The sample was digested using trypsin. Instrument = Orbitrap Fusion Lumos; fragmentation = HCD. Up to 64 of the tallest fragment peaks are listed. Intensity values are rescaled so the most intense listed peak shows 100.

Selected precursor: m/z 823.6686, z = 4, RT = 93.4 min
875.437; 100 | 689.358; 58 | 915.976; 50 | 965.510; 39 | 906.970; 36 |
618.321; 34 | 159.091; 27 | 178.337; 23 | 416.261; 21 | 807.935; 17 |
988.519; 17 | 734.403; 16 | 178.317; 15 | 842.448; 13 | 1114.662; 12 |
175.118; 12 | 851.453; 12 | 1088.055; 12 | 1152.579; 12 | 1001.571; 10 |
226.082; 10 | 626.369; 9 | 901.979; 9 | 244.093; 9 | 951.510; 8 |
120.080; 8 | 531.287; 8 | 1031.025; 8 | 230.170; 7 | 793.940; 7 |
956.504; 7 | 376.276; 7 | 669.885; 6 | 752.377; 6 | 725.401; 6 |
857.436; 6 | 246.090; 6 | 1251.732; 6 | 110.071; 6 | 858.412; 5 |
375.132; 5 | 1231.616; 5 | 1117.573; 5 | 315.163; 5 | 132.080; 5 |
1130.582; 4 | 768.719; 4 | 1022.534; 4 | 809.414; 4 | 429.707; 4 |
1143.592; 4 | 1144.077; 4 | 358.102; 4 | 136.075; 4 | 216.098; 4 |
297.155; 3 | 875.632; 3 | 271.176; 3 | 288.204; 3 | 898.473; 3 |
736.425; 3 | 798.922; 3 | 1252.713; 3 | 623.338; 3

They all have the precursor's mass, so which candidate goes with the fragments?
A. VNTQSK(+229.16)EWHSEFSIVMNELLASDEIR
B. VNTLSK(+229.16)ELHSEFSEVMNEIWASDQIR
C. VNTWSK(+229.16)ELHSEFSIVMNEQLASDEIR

B, namely VNTLSK(+229.16)ELHSEFSEVMNEIWASDQIR. Per candidate, the matched b and y ions number 3 for A, 25 for B and 3 for C.

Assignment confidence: very strong, 99%
What each peak is:
175.118,y1 +R
288.204,y2 +I
416.261,y3 +Q
531.287,y4 +D
618.321,y5 +S
689.358,y6 +A
875.437,y7 +W
988.519,y8 +I
1117.573,y9 +E
1231.616,y10 +N
315.163,b3 +VNT
1001.571,b7
1114.662,b8 +L
1251.732,b9 +H
626.369,b9++
669.885,b10++ +S
734.403,b11++ +E
807.935,b12++ +F
851.453,b13++ +S
915.976,b14++ +E
965.510,b15++ +V
1031.025,b16++ +M
1088.055,b17++ +N
1152.579,b18++ +E
768.719,b18+++
271.176,y2-NH3
857.436,y7-H2O
858.412,y7-NH3
429.707,y7-NH3++
297.155,b3-H2O
725.401,b11-H2O++
798.922,b12-H2O++
842.448,b13-H2O++
906.970,b14-H2O++
956.504,b15-H2O++
1022.534,b16-NH3++
1144.077,b18-NH3++
216.098,int NT
226.082,int NE-H2O
244.093,int NE
246.090,int MN
375.132,int MNE
110.071,immonium H
120.080,immonium F
159.091,immonium W
230.170,whole tag